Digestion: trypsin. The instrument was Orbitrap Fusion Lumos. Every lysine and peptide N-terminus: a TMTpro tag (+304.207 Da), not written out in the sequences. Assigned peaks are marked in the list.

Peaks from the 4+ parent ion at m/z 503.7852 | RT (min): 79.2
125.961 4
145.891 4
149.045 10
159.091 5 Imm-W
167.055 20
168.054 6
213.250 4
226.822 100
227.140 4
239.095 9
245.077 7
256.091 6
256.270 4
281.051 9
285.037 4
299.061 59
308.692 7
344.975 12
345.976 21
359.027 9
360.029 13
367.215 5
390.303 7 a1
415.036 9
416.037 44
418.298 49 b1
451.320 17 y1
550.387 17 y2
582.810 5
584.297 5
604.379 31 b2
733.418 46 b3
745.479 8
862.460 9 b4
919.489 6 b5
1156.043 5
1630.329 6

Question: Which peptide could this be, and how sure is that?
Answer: IWEEGSDEVLVK (confident, 99%)

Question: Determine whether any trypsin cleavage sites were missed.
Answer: Count: 0.

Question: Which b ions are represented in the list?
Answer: b1, b2, b3, b4 and b5.

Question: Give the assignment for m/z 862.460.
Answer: m/z 862.460 is b4: the first 4 residues (IWEE), charge 1+.